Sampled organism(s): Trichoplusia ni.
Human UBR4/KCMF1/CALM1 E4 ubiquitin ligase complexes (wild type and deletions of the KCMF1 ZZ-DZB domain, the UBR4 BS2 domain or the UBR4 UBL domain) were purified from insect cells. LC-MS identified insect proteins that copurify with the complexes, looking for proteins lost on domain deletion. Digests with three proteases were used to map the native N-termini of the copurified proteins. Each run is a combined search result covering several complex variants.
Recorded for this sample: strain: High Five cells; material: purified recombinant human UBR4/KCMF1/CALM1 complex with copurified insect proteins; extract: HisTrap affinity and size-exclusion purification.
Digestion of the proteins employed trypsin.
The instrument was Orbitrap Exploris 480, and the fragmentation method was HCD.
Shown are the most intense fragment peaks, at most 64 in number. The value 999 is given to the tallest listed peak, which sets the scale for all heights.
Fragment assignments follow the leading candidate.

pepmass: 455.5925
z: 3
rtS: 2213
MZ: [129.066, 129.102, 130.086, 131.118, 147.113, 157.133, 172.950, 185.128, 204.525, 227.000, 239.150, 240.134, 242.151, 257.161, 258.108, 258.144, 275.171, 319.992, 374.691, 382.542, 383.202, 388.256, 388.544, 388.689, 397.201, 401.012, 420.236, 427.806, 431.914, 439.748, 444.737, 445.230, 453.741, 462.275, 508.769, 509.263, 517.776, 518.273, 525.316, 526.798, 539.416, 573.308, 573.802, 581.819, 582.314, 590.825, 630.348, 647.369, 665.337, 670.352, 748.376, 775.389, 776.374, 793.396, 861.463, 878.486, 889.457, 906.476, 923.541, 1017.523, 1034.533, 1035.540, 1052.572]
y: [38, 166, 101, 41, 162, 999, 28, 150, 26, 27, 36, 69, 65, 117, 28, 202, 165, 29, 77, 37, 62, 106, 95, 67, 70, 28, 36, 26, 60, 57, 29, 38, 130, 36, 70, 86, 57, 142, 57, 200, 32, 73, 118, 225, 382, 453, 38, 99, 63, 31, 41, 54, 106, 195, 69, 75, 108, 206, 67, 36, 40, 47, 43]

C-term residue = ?
K, that is, lysine.

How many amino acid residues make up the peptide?
It has 11 residues.

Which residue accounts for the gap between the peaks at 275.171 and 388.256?
The gap comes to 113.085. The residue that fits is leucine or isoleucine (L/I), residue mass 113.084.

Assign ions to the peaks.
y_1 +K (147.113); y_2 +Q (275.171); y_3 +I (388.256); y_4 +H (525.316); y_7 +ERL (923.541); y_7 2+ (462.275); y_8 +E (1052.572); y_8 2+ (526.798); y_9 2+ +Q (590.825); y_10 2+ +L (647.369); y_10 3+ (431.914); b_2 +AL (185.128); y_1-H2O (129.102); y_1-NH3 (130.086); y_2-H2O (257.161); y_2-NH3 (258.144); y_9-H2O 2+ (581.819); y_9-NH3 2+ (582.314); a_2 (157.133); internal LQ (242.151); internal QE (258.108)

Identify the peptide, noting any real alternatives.
ALQEERLHIQK
ID confidence: 99%